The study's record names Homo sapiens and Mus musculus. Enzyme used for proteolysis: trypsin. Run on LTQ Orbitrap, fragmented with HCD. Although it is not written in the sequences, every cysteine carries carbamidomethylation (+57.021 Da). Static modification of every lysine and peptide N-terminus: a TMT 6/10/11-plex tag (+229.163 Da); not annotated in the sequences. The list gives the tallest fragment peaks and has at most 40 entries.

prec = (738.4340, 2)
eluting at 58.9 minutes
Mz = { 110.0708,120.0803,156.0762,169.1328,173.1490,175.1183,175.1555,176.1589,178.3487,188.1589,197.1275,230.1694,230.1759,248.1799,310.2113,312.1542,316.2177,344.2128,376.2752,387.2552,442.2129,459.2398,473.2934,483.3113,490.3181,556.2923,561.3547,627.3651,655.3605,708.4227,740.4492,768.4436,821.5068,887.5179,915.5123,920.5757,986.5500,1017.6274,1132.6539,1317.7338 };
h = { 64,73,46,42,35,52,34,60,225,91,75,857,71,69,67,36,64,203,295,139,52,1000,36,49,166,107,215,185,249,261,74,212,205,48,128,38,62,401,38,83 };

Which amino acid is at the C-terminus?
The residue is lysine (K).

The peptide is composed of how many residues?
Residue count: 9.

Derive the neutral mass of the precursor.
The calculation (m/z − 1.00728) × 2 returns 1474.853 Da.

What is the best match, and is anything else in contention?
- NDPVLFANK (secure, 99%)

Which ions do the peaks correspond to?
120.08 Imm-F
169.13 int PV-CO
197.13 int PV
230.17 tag ion
310.21 int PVL
312.15 int DPV
316.22 a1
344.21 b1
376.28 y1
442.21 b2-NH3
459.24 b2
473.29 y2-NH3
490.32 y2
556.29 b3
561.35 y3
627.37 a4
655.36 b4
708.42 y4
740.45 a5
768.44 b5
821.51 y5
887.52 a6
915.51 b6
920.58 y6
986.55 b7
1017.63 y7
1132.65 y8

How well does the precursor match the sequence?
Calculated m/z: 738.4348; error: -1.0 ppm.

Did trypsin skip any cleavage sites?
None were missed.